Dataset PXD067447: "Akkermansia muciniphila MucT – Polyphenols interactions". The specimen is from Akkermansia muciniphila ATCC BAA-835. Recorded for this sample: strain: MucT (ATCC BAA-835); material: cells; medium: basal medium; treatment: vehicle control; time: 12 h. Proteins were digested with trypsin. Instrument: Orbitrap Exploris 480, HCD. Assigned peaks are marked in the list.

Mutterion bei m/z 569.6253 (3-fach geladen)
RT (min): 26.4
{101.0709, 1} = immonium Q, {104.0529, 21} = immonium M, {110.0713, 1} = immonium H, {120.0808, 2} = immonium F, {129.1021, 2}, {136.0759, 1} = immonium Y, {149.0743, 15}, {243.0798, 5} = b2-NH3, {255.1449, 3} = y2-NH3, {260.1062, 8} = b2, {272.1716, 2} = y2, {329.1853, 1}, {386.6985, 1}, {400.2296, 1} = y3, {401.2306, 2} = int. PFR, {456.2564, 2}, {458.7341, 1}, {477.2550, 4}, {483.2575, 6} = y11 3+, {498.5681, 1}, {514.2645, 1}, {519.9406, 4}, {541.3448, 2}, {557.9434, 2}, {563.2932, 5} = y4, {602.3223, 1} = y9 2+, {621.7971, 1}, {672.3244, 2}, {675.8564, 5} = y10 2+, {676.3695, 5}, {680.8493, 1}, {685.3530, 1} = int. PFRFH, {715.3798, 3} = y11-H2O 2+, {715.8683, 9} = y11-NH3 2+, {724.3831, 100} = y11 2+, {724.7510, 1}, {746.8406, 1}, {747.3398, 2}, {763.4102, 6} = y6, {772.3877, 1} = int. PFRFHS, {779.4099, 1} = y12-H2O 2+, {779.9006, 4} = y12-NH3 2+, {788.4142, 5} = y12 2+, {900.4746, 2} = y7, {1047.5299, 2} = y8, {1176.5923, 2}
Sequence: MQPFRFHSIYQPR 70%; MQPFRFHSLYQPR 25%
These differ only by I and L, which have the same mass.
Neutral mass: 1705.854 Da